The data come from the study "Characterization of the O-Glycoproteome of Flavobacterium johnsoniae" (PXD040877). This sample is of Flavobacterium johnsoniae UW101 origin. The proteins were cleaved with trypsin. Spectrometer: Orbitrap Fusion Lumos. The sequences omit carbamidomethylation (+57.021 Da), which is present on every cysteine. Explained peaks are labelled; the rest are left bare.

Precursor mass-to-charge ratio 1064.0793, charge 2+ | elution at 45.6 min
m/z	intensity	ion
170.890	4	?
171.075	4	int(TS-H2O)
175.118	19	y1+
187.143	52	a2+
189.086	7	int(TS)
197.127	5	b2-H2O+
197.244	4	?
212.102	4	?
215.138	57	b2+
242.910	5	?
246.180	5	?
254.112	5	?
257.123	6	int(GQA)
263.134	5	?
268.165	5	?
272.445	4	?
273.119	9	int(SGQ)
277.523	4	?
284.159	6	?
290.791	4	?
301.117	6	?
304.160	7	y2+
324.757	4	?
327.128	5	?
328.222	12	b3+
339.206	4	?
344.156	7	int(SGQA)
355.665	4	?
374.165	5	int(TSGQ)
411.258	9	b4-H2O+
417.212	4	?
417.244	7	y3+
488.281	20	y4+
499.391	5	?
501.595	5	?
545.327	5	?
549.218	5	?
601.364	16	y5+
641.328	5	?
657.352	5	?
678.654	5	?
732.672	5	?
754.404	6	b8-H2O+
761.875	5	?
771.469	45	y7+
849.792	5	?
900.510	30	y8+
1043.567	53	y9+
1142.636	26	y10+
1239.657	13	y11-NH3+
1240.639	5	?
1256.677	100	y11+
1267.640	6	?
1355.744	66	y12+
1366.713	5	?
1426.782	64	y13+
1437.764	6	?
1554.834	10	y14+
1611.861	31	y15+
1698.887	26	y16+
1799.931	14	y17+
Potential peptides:
  TILTSGQAVNVE(+14.02)EGILALER | 90%
Formula: C92H159N25O32; Theoretical neutral mass: 2126.1583 Da; Precursor mass error: -6.7 ppm; Bond coverage: 17 of 19; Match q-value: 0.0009; Protein: PF03932 family protein CutC (cutC, A5FNC3); Order taken from the database: T1-I2, G14-I15